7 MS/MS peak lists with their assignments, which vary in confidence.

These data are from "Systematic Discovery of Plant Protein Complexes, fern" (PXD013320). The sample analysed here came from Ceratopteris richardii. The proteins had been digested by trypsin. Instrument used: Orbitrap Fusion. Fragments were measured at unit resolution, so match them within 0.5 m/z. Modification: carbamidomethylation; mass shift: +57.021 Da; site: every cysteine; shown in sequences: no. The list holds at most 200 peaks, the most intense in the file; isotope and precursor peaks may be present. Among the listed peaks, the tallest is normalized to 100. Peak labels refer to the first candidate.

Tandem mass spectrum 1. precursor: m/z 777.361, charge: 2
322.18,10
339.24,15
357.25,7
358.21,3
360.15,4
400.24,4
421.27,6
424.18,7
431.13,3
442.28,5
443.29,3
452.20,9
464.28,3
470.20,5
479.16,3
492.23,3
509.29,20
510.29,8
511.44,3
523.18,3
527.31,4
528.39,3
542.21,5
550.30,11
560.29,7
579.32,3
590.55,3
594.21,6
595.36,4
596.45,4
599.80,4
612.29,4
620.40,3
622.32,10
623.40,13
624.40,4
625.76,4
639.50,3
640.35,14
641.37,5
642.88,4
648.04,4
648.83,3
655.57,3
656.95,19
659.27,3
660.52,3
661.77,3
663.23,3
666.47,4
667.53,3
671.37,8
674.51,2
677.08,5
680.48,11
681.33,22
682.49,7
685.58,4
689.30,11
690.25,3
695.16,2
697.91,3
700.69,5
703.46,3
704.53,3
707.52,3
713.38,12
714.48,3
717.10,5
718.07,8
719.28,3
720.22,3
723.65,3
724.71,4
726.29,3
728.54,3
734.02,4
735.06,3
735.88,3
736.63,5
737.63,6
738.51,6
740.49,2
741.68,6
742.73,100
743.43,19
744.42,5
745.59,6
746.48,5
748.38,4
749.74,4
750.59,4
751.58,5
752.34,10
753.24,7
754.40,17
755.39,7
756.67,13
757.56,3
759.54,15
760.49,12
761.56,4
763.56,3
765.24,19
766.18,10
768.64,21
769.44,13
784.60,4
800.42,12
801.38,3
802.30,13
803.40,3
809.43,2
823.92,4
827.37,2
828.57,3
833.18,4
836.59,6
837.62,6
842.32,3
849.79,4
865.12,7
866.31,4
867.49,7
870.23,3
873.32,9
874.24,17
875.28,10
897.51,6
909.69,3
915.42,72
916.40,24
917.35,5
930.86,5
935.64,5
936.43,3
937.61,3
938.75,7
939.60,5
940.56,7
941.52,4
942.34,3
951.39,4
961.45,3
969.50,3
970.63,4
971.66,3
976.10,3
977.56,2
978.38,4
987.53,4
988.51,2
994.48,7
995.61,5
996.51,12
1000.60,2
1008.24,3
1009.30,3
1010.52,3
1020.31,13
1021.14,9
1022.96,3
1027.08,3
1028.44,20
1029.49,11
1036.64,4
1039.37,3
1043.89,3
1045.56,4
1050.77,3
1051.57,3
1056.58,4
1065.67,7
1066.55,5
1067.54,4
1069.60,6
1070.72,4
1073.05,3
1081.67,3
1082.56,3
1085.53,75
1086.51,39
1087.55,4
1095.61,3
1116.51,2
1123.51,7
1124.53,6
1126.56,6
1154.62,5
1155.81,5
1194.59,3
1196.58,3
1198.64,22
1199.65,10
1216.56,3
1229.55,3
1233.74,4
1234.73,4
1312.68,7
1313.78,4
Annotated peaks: 681.33 = y6, 768.64 = p-H2O++, 802.30 = b7, 689.30 = b6, 752.34 = y7, 873.32 = b8, 671.37 = b6-H2O or y12++, 560.29 = b5, 682.49 = y6 isotope, 994.48 = y9, 1123.51 = y10, 594.21 = y5, 1124.53 = y10 isotope, 542.21 = b5-H2O, 995.61 = y9 isotope, 360.15 = b3, 803.40 = b7 isotope, 431.13 = b4, 1194.59 = y11, 690.25 = b6 isotope
Matches: {"DPFAEEIASNFADK": "highly likely, 90%"}
Monoisotopic mass: 1552.7046 Da | Share of listed intensity explained: 11% | Stretches of unproven order: D1-F3, N10-K14

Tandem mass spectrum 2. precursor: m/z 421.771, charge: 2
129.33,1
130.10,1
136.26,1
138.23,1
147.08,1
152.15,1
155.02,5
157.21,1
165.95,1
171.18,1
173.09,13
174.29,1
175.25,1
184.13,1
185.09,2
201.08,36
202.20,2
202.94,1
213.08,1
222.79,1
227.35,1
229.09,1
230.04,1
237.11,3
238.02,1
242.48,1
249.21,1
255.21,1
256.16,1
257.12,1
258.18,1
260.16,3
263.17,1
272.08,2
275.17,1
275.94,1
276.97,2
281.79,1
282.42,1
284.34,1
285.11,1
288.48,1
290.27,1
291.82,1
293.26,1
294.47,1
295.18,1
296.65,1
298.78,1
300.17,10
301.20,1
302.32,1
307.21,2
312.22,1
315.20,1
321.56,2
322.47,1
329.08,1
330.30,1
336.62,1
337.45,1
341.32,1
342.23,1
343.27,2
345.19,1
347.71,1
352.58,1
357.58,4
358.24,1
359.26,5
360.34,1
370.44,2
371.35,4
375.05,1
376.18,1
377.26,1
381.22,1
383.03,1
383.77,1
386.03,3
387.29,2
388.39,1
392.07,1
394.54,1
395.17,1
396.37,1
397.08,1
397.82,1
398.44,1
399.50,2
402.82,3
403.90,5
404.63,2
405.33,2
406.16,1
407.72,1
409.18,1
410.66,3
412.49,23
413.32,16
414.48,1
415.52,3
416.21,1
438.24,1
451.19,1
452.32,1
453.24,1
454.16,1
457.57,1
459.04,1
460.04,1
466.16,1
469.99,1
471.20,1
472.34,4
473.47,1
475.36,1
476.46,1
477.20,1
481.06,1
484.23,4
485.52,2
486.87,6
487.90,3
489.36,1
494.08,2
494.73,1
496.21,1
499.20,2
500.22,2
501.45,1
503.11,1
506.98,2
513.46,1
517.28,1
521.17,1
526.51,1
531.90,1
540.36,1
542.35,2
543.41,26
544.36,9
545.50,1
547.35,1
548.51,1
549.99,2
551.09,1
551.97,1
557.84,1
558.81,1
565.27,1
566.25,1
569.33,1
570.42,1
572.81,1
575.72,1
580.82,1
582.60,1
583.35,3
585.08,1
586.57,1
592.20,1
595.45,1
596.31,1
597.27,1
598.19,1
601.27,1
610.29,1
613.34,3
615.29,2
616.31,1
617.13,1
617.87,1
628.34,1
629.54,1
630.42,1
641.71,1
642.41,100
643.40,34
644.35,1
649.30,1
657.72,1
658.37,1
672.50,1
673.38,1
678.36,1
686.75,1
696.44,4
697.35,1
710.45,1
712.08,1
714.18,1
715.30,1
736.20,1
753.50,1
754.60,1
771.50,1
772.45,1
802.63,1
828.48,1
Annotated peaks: 642.41 = y6, 201.08 = b2, 643.40 = y6 isotope, 543.41 = y5, 412.49 = p-H2O++, 173.09 = a2, 300.17 = b3, 544.36 = y5 isotope, 359.26 = y3, 472.34 = y4, 484.23 = b5, 696.44 = b7, 260.16 = y2, 583.35 = b6, 343.27 = a4, 697.35 = b7 isotope, 473.47 = y4 isotope, 360.34 = y3 isotope
Matches: {"AEVALVLK": "almost certain, 99%"}
Monoisotopic mass: 841.5273 Da | Share of listed intensity explained: 59% | Stretches of unproven order: A1-E2

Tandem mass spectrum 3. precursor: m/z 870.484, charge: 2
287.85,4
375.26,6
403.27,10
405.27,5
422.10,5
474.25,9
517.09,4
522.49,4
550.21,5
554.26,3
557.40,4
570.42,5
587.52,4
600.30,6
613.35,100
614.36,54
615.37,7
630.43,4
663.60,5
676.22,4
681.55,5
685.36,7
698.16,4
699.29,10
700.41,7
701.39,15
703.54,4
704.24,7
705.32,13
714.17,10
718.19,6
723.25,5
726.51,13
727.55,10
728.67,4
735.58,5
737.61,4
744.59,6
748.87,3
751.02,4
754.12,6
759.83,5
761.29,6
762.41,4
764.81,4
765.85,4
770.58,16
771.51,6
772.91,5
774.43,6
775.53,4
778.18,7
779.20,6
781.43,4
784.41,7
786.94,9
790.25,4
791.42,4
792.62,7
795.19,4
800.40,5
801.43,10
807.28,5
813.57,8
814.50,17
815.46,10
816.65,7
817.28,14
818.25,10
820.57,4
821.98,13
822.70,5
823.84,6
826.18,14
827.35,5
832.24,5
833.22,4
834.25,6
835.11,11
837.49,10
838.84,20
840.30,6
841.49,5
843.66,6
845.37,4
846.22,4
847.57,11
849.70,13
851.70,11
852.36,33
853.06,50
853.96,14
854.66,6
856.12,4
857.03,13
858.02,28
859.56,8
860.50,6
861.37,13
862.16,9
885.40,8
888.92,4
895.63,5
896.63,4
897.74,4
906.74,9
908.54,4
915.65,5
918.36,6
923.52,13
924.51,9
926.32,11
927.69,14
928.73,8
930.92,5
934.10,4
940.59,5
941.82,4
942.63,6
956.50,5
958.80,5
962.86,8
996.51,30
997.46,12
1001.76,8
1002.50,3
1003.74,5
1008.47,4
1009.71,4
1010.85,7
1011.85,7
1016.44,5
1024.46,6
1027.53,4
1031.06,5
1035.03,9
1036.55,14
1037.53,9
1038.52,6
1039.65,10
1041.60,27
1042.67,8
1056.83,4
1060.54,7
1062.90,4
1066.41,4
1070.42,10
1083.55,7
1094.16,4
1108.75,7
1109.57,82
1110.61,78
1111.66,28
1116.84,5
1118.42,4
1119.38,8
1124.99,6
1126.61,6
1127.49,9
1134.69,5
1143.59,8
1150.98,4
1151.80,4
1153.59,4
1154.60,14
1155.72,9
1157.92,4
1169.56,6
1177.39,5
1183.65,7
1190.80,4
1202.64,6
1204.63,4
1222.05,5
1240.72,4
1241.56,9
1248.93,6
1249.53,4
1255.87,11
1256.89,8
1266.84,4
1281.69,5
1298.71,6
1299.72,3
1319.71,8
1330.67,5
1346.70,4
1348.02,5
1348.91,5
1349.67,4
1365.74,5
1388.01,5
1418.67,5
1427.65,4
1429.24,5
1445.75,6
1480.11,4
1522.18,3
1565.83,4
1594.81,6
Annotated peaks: 1041.60 = y9, 814.50 = y7, 701.39 = y6, 1154.60 = y10, 927.69 = y8, 861.37 = p-H2O++, 1255.87 = y11, 926.32 = b8, 1039.65 = b9, 699.29 = b6, 815.46 = y7 isotope, 474.25 = y4, 1155.72 = y10 isotope, 928.73 = y8 isotope, 1256.89 = y11 isotope, 1042.67 = y9 isotope, 375.26 = y3, 1365.74 = b12, 1153.59 = b10
Matches: {"FSSYTLNLLNLVIDK": "highly likely, 90%"}
Monoisotopic mass: 1738.9505 Da | Share of listed intensity explained: 12% | Stretches of unproven order: F1-Y4, I13-K15

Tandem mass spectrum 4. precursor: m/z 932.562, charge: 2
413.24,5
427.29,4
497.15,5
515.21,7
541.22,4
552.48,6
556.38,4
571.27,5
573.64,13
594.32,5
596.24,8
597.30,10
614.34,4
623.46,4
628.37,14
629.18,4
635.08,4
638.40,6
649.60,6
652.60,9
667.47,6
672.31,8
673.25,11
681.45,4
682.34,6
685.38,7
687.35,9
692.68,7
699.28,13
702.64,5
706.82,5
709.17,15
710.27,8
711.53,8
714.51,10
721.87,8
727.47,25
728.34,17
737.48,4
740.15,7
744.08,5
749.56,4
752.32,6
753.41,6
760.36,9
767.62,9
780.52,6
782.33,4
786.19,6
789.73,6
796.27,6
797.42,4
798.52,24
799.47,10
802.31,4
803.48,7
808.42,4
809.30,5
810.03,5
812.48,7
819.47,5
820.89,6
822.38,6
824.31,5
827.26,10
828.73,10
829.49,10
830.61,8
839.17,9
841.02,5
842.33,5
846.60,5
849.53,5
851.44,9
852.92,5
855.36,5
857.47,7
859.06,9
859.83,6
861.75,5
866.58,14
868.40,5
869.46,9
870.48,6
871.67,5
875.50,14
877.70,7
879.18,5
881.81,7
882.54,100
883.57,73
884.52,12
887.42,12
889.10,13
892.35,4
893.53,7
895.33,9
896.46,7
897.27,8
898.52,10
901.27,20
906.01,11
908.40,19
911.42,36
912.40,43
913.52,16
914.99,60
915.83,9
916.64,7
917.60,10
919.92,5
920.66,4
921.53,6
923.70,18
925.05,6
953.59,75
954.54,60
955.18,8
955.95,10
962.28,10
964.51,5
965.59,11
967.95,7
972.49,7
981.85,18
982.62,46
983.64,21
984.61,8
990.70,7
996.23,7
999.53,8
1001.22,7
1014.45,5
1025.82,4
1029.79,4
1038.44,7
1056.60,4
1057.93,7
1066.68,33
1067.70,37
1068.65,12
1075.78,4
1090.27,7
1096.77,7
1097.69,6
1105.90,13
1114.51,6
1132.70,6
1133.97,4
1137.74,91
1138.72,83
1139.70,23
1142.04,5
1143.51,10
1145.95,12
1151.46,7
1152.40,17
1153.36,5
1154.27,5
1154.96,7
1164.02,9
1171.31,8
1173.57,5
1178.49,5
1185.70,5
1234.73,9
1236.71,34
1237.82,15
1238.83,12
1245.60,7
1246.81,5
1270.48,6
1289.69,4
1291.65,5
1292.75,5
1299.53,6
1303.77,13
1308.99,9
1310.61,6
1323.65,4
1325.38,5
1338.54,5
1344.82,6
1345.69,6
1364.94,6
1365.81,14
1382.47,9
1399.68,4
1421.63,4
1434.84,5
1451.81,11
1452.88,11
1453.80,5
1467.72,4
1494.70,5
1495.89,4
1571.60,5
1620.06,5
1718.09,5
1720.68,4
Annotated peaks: 882.54 = y8, 1137.74 = y11, 953.59 = y9, 982.62 = b10, 911.42 = b9, 1236.71 = y12, 1066.68 = y10, 727.47 = b7, 798.52 = b8, 983.64 = b10 isotope, 923.70 = p-H2O++, 1237.82 = y12 isotope, 628.37 = b6, 699.28 = a7, 1452.88 = y14 isotope, 965.59 = b10-NH3, 1451.81 = y14, 799.47 = b8 isotope, 672.31 = y6, 893.53 = b9-H2O, 964.51 = b10-H2O, 413.24 = b4, 1718.09 = b17, 629.18 = b6 isotope
Matches: {"IGIESQVALAPLVEIALK": "highly likely, 90%"}
Monoisotopic mass: 1863.1081 Da | Share of listed intensity explained: 28% | Stretches of unproven order: I1-E4, S5-Q6, P11-L12, V13-L17

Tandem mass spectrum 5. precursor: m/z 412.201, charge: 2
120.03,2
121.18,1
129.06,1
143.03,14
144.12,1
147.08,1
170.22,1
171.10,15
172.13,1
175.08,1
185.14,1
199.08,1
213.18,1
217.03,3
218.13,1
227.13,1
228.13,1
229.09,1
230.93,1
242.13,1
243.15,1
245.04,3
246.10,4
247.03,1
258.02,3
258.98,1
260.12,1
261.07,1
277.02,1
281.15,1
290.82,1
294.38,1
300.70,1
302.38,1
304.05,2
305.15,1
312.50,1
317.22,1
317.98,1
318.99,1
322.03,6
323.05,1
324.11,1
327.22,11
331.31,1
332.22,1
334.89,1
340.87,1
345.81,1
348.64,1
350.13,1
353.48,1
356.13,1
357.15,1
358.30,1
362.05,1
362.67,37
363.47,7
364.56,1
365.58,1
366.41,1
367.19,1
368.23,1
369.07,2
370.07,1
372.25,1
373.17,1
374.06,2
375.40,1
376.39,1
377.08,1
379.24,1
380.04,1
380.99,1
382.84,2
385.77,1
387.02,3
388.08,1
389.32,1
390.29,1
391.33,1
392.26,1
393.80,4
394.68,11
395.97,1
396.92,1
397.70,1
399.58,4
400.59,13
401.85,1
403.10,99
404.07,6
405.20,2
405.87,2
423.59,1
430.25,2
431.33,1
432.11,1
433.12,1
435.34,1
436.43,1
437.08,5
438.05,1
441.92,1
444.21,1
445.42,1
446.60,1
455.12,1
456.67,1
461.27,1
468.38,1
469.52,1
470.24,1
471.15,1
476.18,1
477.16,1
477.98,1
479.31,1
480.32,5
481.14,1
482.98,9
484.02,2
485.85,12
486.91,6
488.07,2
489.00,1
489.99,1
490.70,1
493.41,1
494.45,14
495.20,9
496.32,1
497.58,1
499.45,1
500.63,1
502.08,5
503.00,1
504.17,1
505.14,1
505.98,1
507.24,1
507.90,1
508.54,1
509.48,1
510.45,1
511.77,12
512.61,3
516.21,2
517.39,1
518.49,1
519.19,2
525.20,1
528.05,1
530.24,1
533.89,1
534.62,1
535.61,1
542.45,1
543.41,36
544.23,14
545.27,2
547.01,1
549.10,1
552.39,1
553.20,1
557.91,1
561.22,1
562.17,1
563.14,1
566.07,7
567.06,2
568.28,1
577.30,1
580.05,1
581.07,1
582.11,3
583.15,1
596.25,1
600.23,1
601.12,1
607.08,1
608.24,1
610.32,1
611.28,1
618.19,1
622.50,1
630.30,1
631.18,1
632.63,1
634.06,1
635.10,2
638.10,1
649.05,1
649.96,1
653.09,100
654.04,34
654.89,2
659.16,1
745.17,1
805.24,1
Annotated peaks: 653.09 = y5, 403.10 = p-H2O++, 654.04 = y5 isotope, 171.10 = b2, 143.03 = a2, 327.22 = y5++, 566.07 = y4, 322.03 = y2, 437.08 = y3, 502.08 = b5, 258.02 = b3, 387.02 = b4, 120.03 = imm F, 567.06 = y4 isotope, 438.05 = y3 isotope, 503.00 = b5 isotope, 388.08 = b4 isotope
Matches: {"GISEDFR": "more likely than not, 80%", "something unlisted": "less likely, 20%"}

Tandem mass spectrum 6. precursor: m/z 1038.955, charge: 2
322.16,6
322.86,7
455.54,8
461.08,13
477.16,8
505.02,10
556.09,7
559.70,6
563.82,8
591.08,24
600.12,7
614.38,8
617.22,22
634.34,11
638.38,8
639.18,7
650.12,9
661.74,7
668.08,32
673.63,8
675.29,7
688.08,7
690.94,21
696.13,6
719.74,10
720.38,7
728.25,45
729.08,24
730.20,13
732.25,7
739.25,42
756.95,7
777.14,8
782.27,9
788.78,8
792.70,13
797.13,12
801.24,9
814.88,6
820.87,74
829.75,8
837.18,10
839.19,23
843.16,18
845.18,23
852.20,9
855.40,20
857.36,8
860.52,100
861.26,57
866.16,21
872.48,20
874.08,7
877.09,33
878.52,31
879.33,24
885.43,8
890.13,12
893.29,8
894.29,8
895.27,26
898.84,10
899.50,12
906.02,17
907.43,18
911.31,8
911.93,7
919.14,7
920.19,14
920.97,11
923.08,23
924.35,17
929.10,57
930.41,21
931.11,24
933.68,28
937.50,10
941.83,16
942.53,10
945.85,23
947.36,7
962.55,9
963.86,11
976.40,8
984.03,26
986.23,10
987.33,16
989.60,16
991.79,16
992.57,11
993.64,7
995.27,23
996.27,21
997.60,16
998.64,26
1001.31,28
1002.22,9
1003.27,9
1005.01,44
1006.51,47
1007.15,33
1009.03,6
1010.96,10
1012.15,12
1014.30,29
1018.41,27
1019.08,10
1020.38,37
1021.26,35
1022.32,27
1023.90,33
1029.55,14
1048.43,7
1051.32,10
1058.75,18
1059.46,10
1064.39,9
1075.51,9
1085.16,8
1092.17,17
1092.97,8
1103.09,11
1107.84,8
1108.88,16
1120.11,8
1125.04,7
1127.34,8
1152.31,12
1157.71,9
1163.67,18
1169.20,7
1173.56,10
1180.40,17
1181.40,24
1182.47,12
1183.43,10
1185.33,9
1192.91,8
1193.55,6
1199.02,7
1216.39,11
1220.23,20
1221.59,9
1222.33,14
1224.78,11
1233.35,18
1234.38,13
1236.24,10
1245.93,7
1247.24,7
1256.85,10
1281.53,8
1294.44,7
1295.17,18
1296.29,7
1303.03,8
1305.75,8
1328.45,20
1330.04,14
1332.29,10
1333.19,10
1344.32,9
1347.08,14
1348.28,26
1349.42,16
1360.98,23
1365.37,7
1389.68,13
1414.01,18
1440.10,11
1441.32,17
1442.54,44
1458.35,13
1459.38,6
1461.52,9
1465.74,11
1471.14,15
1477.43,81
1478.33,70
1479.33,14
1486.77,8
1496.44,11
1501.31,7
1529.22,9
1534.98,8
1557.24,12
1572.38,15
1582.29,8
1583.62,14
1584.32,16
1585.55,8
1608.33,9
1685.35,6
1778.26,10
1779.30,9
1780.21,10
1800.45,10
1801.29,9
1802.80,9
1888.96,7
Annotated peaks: 1477.43 = y14, 820.87 = y15++, 1478.33 = y14 isotope, 929.10 = y17++, 739.25 = y14++, 878.52 = y16++, 461.08 = y5, 600.12 = b5, 322.16 = b3
Matches: {"GYTDYPFLDEGKDDGAGEK": "almost certain, 98%"}
Monoisotopic mass: 2075.8960 Da | Share of listed intensity explained: 12% | Stretches of unproven order: G1-Y2, P6-D14, G15-K19

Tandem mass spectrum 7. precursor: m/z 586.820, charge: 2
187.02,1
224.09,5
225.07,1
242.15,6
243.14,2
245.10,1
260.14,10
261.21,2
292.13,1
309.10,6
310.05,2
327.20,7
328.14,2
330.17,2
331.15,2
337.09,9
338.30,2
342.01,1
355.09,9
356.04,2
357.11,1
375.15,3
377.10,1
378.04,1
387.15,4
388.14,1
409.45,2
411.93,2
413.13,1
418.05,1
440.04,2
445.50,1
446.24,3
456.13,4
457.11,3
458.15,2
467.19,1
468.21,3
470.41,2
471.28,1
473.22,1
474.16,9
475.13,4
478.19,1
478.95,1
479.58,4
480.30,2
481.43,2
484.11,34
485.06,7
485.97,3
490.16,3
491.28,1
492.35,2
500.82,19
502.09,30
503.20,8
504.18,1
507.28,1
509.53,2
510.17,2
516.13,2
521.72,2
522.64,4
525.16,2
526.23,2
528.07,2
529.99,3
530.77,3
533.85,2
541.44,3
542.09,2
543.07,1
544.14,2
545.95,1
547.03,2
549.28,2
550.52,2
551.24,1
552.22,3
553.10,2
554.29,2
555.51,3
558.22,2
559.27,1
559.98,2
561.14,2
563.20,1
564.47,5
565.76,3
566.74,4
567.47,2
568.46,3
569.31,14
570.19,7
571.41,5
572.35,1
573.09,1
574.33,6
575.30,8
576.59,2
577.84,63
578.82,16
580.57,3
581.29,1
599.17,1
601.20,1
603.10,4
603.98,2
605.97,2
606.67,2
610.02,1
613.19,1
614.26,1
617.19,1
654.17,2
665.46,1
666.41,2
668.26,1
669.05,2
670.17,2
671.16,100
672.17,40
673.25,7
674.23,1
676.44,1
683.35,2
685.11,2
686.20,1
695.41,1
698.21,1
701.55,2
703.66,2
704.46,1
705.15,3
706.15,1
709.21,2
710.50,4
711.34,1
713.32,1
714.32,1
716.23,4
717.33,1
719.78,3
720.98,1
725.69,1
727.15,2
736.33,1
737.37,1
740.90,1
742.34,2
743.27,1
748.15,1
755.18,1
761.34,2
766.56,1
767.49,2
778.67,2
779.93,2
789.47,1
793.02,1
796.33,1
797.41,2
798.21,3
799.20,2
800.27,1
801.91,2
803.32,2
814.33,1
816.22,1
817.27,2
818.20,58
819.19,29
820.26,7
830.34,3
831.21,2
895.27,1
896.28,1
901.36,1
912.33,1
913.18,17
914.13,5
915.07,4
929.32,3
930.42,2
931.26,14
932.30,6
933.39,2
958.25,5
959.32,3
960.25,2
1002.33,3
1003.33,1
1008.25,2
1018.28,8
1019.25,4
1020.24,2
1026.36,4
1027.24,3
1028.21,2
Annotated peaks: 671.16 = y6, 577.84 = p-H2O++, 818.20 = y7, 672.17 = y6 isotope, 484.11 = b5-H2O, 502.09 = b5, 819.19 = y7 isotope, 500.82 = y9-H2O++, 913.18 = b9, 931.26 = y8, 260.14 = y2, 355.09 = b4, 337.09 = b4-H2O, 474.16 = a5, 1018.28 = y9, 503.20 = b5 isotope, 485.06 = b5-H2O isotope, 932.30 = y8 isotope, 914.13 = b9 isotope, 1026.36 = b10, 1019.25 = y9 isotope, 375.15 = y3, 1027.24 = b10 isotope, 798.21 = b8, 709.21 = b7-H2O, 727.15 = b7, 356.04 = b4 isotope
Matches: {"GPSLFPQADLK": "almost certain, 99%"}
Monoisotopic mass: 1171.6237 Da | Share of listed intensity explained: 55% | Stretches of unproven order: G1-P2, P6-Q7